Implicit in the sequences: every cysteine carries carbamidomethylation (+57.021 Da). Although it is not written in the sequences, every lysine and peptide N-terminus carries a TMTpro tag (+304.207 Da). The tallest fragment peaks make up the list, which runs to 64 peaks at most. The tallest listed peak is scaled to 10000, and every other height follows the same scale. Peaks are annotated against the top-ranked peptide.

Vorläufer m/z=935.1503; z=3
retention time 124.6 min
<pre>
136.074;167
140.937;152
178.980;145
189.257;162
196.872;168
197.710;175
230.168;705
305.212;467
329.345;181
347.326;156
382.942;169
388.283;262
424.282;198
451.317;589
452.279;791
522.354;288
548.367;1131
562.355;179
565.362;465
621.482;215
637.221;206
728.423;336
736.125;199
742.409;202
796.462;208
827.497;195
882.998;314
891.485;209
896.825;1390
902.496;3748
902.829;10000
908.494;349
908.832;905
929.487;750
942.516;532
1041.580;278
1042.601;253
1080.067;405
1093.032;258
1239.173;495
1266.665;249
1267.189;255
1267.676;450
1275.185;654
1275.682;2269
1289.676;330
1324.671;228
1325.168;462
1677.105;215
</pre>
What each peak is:
ion	m/z
y1	451.317
y2	548.367
b1	452.279
b2	565.362
b3	728.423
b4	827.497
b5	942.516
b6	1041.580
a1	424.282
p-98(3+)	902.496
p-17(3+)	929.487
immonium Y	136.074
tag ion	305.212
p-98(3+) M+1	902.829
Peptide call: FIYVDVLS[Phospho]EDEEKPK
Confidence: highly likely, 90%
Chemical formula: C107[13C]21H203N20[15N]6O40P; Calculated monoisotopic mass: 2802.4914 Da; Share of listed intensity explained: 59%; Cleavages seen: 8 of 14; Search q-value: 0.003; Protein match: SAM and SH3 domain-containing protein 1 (SASH1, O94885); Position in protein: 607-621; Precursor neutral mass: 2802.429 Da; Stretches of unproven order: L7-K13

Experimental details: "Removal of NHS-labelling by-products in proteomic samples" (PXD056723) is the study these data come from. Species listed for the study: Homo sapiens and Bos taurus. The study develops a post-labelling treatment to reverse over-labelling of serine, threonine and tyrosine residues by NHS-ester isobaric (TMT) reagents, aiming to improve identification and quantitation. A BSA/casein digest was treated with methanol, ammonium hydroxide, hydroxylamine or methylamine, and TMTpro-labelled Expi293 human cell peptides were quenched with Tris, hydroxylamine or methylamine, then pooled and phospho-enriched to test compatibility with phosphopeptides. Conditions of this sample: strain: Expi293; material: cell line tryptic peptides; treatment: pooled quench conditions; extract: phosphopeptide enriched (Zr IMAC); pooled channels: Tris, hydroxylamine, methylamine quench. Digestion: trypsin. Measured on Orbitrap Ascend (HCD).